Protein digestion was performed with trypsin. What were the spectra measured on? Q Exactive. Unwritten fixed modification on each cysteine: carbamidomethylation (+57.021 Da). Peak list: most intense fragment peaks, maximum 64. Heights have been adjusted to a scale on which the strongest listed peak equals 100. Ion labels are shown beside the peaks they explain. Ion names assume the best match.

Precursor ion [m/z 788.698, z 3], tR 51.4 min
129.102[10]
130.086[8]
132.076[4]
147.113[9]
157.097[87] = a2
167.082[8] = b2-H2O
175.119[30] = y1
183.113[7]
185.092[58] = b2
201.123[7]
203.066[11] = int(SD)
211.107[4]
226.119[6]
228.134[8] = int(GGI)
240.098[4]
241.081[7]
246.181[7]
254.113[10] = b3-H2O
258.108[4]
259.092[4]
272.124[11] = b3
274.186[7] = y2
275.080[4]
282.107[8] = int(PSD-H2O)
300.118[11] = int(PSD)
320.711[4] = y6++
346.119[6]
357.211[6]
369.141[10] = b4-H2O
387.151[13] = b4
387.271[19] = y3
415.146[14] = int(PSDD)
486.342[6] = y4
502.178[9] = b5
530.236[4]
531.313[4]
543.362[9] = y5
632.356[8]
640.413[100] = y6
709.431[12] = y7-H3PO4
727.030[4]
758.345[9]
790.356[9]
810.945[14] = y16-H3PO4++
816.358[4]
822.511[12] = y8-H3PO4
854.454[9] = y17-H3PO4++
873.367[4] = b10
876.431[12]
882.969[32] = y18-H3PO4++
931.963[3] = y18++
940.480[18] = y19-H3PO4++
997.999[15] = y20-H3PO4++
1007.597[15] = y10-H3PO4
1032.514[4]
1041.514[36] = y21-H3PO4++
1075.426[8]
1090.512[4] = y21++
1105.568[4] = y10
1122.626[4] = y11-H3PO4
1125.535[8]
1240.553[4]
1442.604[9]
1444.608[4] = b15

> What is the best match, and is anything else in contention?
1) SPSDDGSGGIRDDGQLS[Phospho]PGVLVR, 99%

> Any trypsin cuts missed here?
Yes: after R11 (1 in all).

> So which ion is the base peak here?
Identity of m/z 640.413: y6 - the last 6 residues (PGVLVR), charge 1+.

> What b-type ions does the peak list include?
b2, b3, b4, b5, b10 and b15.